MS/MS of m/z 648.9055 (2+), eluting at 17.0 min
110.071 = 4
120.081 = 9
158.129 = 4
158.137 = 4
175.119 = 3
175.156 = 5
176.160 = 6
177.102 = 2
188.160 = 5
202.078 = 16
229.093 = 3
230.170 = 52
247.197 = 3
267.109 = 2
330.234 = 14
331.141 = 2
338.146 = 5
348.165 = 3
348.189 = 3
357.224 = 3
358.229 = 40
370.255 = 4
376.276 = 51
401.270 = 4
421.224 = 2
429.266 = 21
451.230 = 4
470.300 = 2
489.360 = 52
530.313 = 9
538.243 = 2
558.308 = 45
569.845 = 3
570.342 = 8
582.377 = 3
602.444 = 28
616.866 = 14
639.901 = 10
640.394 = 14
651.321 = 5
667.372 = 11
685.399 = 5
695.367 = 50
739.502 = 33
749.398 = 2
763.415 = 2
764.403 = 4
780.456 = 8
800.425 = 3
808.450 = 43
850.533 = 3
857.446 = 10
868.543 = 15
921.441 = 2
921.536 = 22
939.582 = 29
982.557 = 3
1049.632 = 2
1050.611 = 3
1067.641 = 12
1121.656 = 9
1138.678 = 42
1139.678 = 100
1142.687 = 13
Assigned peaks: 110.071 H immonium | 230.170 whole tag | 267.109 int EH | 330.234 a1 | 338.146 int AEH | 348.189 b4 2+ | 358.229 b1 | 370.255 y4 2+ | 376.276 y1 | 401.270 a2 | 429.266 b2 | 451.230 int AEHI | 489.360 y2 | 530.313 a3 | 558.308 b3 | 602.444 y3 | 639.901 precursor-H2O 2+ | 640.394 precursor-NH3 2+ | 667.372 a4 | 695.367 b4 | 739.502 y4 | 780.456 a5 | 808.450 b5 | 850.533 y5-H2O | 868.543 y5 | 921.536 b6 | 939.582 y6
Leading candidate: [+229.1629]-QAEHIIK[+229.1629], very strong, 99%
Modifications: a TMT 6/10/11-plex tag on the N-terminus and a TMT 6/10/11-plex tag on K7
Precursor error: -0.2 ppm
Intensity explained: 64%
Backbone bonds with an ion: 6 of 6
Order not fixed by the main ion series: none

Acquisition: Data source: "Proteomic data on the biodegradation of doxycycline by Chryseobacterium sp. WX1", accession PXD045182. Sample from Chryseobacterium sp. P567. Conditions of this sample: strain: WX1; material: cells; time: 24 h; medium: doxycycline degradation medium. Digestion was done with trypsin. Instrument used: Orbitrap Exploris 480. Fragmentation used: HCD.